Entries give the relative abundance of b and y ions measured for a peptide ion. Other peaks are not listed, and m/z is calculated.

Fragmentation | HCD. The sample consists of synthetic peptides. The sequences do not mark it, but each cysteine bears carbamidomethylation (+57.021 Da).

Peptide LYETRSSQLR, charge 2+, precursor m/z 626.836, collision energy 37
175.119 [100] "y1"
277.155 [38] "b2"
288.203 [12] "y2"
373.717 [8] "y6++"
406.197 [8] "b3"
424.241 [100] "y7++"
488.762 [8] "y8++"
503.294 [15] "y4"
570.294 [15] "y9++"
590.326 [50] "y5"
837.410 [12] "b7"
965.469 [42] "b8"
976.517 [4] "y8"
1078.553 [15] "b9"

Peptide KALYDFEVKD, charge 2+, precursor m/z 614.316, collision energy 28
134.045 [3] "y1"
200.139 [19] "b2"
262.140 [95] "y2"
313.223 [19] "b3"
361.208 [51] "y3"
476.287 [14] "b4"
490.251 [5] "y4"
547.798 [5] "b9++"
591.314 [24] "b5"
637.319 [24] "y5"
738.382 [11] "b6"
752.346 [16] "y6"
867.425 [57] "b7"
915.409 [27] "y7"
966.493 [100] "b8"
1028.494 [38] "y8"
1099.531 [41] "y9"

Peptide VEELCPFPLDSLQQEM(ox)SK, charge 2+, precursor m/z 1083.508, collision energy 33
147.113 [2] "y1"
229.118 [66] "b2"
234.145 [7] "y2"
358.161 [100] "b3"
381.180 [11] "y3"
471.245 [38] "b4"
510.223 [9] "y4"
631.276 [12] "b5"
638.281 [15] "y5"
646.314 [19] "y11++"
719.848 [7] "y12++"
728.328 [3] "b6"
766.340 [13] "y6"
768.374 [8] "y13++"
848.389 [14] "y14++"
875.397 [5] "b7"
879.424 [6] "y7"
966.456 [20] "y8"
1081.483 [16] "y9"
1085.534 [1] "b9"
1194.567 [4] "y10"
1200.561 [1] "b10"
1291.620 [64] "y11"
1438.688 [6] "y12"
1535.741 [56] "y13"
1695.772 [7] "y14"

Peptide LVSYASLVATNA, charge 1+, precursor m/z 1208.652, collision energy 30
213.160 [36] "b2"
300.192 [56] "b3"
305.146 [30] "y3"
534.292 [40] "b5"
621.324 [100] "b6"
734.408 [84] "b7"
833.477 [32] "b8"

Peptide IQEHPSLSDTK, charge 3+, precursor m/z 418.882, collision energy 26
147.113 [12] "y1"
242.150 [12] "b2"
248.160 [100] "y2"
254.629 [1] "b4++"
346.672 [3] "b6++"
363.187 [2] "y3"
371.193 [3] "b3"
374.198 [26] "y7++"
403.214 [1] "b7++"
442.727 [16] "y8++"
450.219 [9] "y4"
504.243 [9] "b9++"
507.249 [20] "y9++"
508.251 [12] "b4"
554.767 [1] "b10++"
571.278 [41] "y10++"
650.336 [13] "y6"
692.336 [3] "b6"
747.388 [68] "y7"
805.420 [1] "b7"
884.447 [8] "y8"
892.452 [1] "b8"
1007.479 [1] "b9"

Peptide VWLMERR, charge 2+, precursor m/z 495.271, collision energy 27
175.119 [76] "y1"
286.155 [100] "b2"
331.220 [94] "y2"
352.697 [32] "y5++"
399.239 [37] "b3"
445.737 [75] "y6++"
460.263 [9] "y3"
530.280 [8] "b4"
591.303 [34] "y4"
659.322 [25] "b5"
704.387 [62] "y5"
815.423 [30] "b6"
890.466 [6] "y6"

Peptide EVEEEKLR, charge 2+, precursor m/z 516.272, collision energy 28
175.119 [19] "y1"
229.118 [30] "b2"
288.203 [18] "y2"
337.695 [8] "y5++"
358.161 [5] "b3"
402.217 [52] "y6++"
416.298 [11] "y3"
451.751 [28] "y7++"
487.203 [2] "b4"
545.341 [32] "y4"
616.246 [2] "b5"
674.383 [42] "y5"
803.426 [100] "y6"
857.425 [2] "b7"
902.494 [2] "y7"

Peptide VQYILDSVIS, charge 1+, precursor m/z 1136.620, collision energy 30
228.134 [46] "b2"
391.198 [100] "b3"
504.282 [96] "b4"
617.366 [34] "b5"
732.393 [15] "b6"
819.425 [23] "b7"
918.493 [8] "b8"

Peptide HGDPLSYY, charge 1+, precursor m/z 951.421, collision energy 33
182.081 [4] "y1"
195.088 [25] "b2"
310.115 [100] "b3"
345.145 [7] "y2"
407.167 [13] "b4"
432.177 [8] "y3"
520.251 [33] "b5"
607.283 [19] "b6"
642.313 [35] "y5"
770.347 [26] "b7"